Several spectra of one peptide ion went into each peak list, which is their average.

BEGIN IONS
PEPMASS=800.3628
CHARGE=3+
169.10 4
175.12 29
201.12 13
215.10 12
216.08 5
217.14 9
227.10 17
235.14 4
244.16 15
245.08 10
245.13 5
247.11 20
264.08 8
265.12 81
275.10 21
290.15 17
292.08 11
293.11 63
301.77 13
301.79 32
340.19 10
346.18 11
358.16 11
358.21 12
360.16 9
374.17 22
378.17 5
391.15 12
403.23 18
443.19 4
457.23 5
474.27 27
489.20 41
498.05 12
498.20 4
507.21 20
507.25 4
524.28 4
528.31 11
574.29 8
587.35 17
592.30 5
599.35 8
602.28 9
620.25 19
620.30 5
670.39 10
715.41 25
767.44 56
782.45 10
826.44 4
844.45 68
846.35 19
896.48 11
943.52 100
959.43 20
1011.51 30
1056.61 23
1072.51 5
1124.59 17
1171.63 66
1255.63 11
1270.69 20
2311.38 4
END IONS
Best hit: RY[+79.9663]YGGC[+57.0215]EYVDIVEQLAIDR, probability 40%; alternatively RYY[+79.9663]GGC[+57.0215]EYVDIVEQLAIDR, probability 30%; alternatively RYYGGC[+57.0215]EY[+79.9663]VDIVEQLAIDR, probability 30%
Source protein: Serine hydroxymethyltransferase (glyA, P0A825)
Location: 63-81
Annotated peaks for the first candidate: 175.12 y1+, 290.15 y2+, 358.21 y6++, 378.17 int(YVD), 403.23 y3+, 457.23 int(DIVE), 474.27 y4+, 507.21 int(EYVD), 587.35 y5+, 715.41 y6+, 826.44 y7-H2O+, 844.45 y7+, 943.52 y8+, 1056.61 y9+, 1171.63 y10+, 1270.69 y11+

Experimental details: The sample under study is from Escherichia coli. Fragmentation used: HCD.